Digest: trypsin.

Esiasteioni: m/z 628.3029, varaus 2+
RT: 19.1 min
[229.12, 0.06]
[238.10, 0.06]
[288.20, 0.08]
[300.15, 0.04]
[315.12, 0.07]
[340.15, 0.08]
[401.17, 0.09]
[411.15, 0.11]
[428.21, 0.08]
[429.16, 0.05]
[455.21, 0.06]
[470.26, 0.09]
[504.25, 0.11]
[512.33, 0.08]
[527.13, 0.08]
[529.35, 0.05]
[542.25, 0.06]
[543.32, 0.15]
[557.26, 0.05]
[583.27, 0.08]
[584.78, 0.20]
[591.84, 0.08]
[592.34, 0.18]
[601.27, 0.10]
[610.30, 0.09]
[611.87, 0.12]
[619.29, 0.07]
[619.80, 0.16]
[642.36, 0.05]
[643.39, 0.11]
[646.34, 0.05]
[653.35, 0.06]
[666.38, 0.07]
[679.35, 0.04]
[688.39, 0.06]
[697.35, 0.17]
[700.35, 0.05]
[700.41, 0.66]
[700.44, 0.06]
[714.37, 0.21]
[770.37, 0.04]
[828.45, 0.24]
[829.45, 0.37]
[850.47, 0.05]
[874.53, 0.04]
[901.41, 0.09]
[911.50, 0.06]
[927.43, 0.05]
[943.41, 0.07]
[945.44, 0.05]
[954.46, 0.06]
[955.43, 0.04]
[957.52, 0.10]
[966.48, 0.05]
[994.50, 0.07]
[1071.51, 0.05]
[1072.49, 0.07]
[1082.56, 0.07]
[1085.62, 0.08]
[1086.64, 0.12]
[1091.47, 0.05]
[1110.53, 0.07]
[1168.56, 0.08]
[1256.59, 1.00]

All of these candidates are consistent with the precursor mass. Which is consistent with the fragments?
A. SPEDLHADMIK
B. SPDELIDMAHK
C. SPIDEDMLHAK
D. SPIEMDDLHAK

B, SPDELIDMAHK. The b and y ions that match come to 7 for A, 9 for B, 6 for C and 4 for D.

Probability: 0.99
Fragment ions: y5 = 601.27; y6 = 714.37; y9 = 1071.51; y10 = 1168.56; y10 2+ = 584.78; b4 = 429.16; b5 = 542.25; b7 = 770.37; b8 = 901.41; y5-H2O = 583.27; b4-H2O = 411.15; b10-H2O = 1091.47; a4 = 401.17; precursor-H2O 2+ = 619.29; precursor-NH3 2+ = 619.80